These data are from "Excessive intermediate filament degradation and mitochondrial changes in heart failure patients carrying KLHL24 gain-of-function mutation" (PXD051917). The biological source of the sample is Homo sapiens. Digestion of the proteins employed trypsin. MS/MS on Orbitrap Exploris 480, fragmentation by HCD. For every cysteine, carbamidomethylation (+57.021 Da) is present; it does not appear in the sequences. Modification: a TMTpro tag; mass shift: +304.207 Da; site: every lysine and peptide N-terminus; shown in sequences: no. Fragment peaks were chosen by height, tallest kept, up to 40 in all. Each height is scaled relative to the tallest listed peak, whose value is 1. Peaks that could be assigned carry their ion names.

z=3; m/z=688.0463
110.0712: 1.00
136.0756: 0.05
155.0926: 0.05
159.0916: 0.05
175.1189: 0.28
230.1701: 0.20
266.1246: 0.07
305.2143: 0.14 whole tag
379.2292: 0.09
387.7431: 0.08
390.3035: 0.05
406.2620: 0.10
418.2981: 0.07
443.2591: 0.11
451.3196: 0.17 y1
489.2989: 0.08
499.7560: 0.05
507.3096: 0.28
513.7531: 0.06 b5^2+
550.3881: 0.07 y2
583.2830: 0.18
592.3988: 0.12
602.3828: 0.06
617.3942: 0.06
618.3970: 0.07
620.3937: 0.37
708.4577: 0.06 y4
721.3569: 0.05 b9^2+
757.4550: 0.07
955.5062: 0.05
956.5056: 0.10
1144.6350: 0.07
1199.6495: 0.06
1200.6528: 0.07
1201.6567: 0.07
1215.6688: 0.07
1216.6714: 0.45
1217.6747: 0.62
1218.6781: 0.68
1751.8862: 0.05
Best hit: RFEECISQSAVK (prob. 0.90)
PTMs: only the fixed ones; Formula: C77[13C]14H150N20[15N]4O27S; Calculated mass: 2061.1174 Da; Precursor mass error: -0.2 ppm; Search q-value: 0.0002; Protein's organism: Homo sapiens; Measured neutral mass: 2061.117 Da; Residues whose order the peaks leave open: R1-C5, I6-Q8